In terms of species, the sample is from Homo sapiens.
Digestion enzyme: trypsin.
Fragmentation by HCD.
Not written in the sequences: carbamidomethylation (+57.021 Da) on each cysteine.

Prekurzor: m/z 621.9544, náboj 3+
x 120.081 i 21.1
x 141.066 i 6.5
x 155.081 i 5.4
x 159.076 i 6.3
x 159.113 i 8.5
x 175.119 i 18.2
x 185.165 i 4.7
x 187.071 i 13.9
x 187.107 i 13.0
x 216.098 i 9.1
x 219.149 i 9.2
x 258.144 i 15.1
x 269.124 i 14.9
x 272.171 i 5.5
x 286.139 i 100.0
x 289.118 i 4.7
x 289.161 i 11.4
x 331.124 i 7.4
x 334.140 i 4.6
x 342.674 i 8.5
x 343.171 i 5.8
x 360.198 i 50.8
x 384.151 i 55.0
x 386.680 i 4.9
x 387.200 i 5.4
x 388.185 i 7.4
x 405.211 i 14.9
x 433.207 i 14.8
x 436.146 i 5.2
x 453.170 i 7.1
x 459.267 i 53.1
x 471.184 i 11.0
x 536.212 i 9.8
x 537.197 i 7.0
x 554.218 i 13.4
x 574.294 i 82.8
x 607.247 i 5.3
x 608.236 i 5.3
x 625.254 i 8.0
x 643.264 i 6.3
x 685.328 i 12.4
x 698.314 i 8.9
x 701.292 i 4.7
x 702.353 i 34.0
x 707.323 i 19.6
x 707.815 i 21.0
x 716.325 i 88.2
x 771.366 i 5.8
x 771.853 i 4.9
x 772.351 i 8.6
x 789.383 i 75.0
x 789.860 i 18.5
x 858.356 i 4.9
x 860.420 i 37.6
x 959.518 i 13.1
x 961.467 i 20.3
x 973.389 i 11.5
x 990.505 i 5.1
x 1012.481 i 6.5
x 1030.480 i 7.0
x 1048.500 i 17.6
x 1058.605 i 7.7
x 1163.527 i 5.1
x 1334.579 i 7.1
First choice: ADVFPGNDSTASQDVANR
Assignment confidence: 99%
Other possibilities: none
Mods: none; Elemental formula: C76H118N24O31; Monoisotopic mass: 1862.8395 Da; Precursor error: +1.0 ppm; Protein: Protein kinase C alpha type (PRKCA, P17252); Location: 2-19; Order not shown by the fragments: A1-D2, G6-N7
Assignments: y1 (175.119) | y2 (289.161) | y3 (360.198) | y4 (459.267) | y5 (574.294) | y6 (702.353) | y7 (789.383) | y8 (860.420) | y9 (961.467) | y10 (1048.500) | y11 (1163.527) | y13 (1334.579) | y14 2+ (716.325) | y15 2+ (789.860) | b2 (187.071) | b3 (286.139) | b4 (433.207) | y3-NH3 (343.171) | y6-NH3 (685.328) | y6-H2O 2+ (342.674) | y7-H2O (771.366) | y7-NH3 (772.351) | y7-NH3 2+ (386.680) | y10-H2O (1030.480) | y14-H2O 2+ (707.323) | y14-NH3 2+ (707.815) | a2 (159.076) | a3 (258.144) | a4 (405.211) | int. PG (155.081) | int. SQ (216.098) | int. PGN (269.124) | int. SQD (331.124) | int. PGND (384.151) | int. TASQ (388.185) | int. PGNDS (471.184) | imm F (120.081)